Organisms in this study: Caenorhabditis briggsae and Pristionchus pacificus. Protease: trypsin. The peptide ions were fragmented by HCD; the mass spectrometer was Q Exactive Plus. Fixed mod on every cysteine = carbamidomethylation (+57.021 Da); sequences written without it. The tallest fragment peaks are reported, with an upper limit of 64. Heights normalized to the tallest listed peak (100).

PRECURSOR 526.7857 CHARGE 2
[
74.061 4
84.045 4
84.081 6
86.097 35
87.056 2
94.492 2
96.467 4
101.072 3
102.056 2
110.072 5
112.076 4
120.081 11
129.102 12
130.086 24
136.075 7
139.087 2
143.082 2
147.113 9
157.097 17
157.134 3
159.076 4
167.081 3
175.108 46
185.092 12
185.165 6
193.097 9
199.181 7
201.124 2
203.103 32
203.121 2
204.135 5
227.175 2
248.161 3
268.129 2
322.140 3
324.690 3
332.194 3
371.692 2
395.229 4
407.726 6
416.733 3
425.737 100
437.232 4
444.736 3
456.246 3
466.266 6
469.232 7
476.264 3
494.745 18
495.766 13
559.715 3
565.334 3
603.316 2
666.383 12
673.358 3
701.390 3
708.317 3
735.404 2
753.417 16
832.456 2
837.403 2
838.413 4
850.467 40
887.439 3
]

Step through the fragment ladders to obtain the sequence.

Precursor m/z = 526.7857, charge = 2+, neutral mass = 1051.557 Da.

From a start of water plus a proton (19.018), the y ions read from the C-terminal end:
y1 147.113: +128.095 = K
y2 248.161: +101.048 = T
y3 395.229: +147.068 = F
y4 466.266: +71.037 = A
y5 565.334: +99.068 = V
y6 666.383: +101.049 = T
y7 753.417: +87.034 = S
y8 850.467: +97.050 = P
From the last y ion up to MH+: 202.10 = a gap that fits A + M, or T + T (order open)

These steps get as far as <gap 202.10>PSTVAFTK, leaving the gaps open.

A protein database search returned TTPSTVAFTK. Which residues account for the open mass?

202.10: TT, 202.095 by calculation
Peptide mass: 1051.555 Da (calculated).

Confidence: secure, 99%
Fragment assignments: 425.737 y8^2+, 175.108 a2, 850.467 y8, 203.103 b2, 130.086 y1-NH3, 753.417 y7, 129.102 y1-H2O, 666.383 y6, 185.092 b2-H2O, 120.081 imm F, 147.113 y1, 84.081 imm K-NH3, 466.266 y4, 74.061 a1, 395.229 y3, 565.334 y5, 476.264 y9^2+, 324.690 y6-H2O^2+, 248.161 y2, 416.733 y8-H2O^2+, 456.246 internal PSTVA, 603.316 internal PSTVAF, 735.404 y7-H2O, 201.124 internal TV, 832.456 y8-H2O